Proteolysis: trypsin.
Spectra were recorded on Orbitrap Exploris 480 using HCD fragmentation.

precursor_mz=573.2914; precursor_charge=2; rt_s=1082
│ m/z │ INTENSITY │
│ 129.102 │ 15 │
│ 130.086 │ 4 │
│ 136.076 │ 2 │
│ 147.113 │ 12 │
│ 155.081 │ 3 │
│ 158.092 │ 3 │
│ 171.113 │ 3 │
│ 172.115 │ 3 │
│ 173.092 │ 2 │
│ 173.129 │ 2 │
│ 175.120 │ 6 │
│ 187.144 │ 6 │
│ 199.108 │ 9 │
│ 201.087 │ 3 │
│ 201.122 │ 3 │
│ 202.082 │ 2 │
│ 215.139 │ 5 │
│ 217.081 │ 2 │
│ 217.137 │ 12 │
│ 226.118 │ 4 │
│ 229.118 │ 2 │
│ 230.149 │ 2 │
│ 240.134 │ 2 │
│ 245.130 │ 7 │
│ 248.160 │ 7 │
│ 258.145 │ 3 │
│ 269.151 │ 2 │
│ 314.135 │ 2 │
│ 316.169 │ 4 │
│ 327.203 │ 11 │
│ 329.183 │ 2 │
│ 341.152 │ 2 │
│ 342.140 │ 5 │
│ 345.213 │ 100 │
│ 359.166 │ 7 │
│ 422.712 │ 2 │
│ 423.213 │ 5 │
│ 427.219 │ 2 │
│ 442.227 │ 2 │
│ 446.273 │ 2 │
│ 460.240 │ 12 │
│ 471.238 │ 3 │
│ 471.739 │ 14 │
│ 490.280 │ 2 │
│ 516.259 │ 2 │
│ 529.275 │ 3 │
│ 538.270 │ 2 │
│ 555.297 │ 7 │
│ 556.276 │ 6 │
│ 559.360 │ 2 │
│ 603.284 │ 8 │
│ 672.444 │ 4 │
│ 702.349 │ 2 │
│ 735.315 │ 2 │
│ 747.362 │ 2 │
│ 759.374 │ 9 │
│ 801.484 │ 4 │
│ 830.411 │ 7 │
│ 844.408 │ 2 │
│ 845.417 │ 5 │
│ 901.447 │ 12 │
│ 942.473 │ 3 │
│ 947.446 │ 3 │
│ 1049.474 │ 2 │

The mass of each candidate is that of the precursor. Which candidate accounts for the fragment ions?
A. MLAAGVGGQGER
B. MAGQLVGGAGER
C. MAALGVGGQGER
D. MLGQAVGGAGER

Answer: A, MLAAGVGGQGER. Matched b and y ion counts: 8 for A, 1 for B, 4 for C and 4 for D.

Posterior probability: 0.99
Matched peaks: 175.120 [y1] | 603.284 [y6] | 702.349 [y7] | 759.374 [y8] | 830.411 [y9] | 901.447 [y10] | 245.130 [b2] | 316.169 [b3] | 158.092 [y1-NH3] | 442.227 [y10-H2O(2+)] | 217.137 [a2]